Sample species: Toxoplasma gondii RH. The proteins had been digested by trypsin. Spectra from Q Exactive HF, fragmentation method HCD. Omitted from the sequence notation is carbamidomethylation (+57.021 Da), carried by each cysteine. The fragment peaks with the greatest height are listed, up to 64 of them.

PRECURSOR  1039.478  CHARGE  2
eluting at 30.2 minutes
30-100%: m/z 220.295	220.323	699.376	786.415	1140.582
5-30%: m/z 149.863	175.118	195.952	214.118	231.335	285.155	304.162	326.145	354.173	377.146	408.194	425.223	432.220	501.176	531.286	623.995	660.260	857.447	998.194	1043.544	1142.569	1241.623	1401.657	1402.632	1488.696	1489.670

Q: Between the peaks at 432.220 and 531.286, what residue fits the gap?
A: The difference is 99.066, which corresponds to valine (V), residue mass 99.068.

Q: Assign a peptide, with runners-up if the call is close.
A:
* VNASAM(ox)SCTPWASPAVQER [0.99]

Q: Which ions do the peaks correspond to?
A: 1140.582 y10, 699.376 y6, 786.415 y7, 1488.696 y13, 1241.623 y11, 857.447 y8, 175.118 y1, 304.162 y2, 1401.657 y12, 377.146 internal ASAM(ox), 214.118 b2, 432.220 y3, 531.286 y4, 1043.544 y9, 285.155 b3, 354.173 b4-H2O, 660.260 b7-NH3

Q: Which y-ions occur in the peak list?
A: y1, y2, y3, y4, y6, y7, y8, y9, y10, y11, y12 and y13.